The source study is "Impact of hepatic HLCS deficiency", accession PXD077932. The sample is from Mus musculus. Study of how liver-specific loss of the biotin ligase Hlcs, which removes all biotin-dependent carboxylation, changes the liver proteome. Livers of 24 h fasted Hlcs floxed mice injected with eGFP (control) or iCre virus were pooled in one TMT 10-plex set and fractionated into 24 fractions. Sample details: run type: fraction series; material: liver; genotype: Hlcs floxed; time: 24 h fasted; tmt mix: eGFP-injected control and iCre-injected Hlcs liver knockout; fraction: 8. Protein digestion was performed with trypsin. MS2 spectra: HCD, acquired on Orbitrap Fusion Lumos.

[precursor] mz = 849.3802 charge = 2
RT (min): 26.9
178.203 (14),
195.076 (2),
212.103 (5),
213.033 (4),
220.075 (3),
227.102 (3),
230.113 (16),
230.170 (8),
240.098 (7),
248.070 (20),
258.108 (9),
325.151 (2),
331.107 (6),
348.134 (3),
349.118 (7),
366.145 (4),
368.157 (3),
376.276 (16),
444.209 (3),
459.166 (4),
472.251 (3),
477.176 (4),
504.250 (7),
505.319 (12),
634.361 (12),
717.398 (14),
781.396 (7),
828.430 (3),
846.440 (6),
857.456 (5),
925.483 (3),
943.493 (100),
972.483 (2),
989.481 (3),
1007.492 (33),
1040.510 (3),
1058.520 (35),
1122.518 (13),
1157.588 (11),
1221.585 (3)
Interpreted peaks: 943.493 -> y6-CH4SO, 1058.520 -> y7-CH4SO, 1007.492 -> y6, 248.070 -> b2, 376.276 -> y1, 717.398 -> y4-CH4SO, 1122.518 -> y7, 505.319 -> y2, 634.361 -> y3, 1157.588 -> y8-CH4SO, 230.170 -> tag ion, 504.250 -> y6²⁺, 781.396 -> y4, 349.118 -> b3, 331.107 -> b3-H2O, 846.440 -> y5-CH4SO, 459.166 -> b4-H2O, 477.176 -> b4, 1221.585 -> y8, 472.251 -> y6-CH4SO²⁺, 220.075 -> a2, 989.481 -> y6-H2O, 444.209 -> internal TQVD
Possible identities:
1. SC(+57.02)TQVDPEM(+15.99)EEK(+229.16) (firm, 99%)
Modified residues: carbamidomethylation on C2, oxidation on M9 and a TMT 6/10/11-plex tag on K12
Formula: C65[13C]4H113N16[15N]O28S2
Theoretical neutral mass: 1696.7487 Da
Error: -1.7 ppm
Explained intensity: 79%
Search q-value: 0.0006
Taxon: Mus musculus
Order not fixed by the main ion series: S1-C2, P7-E8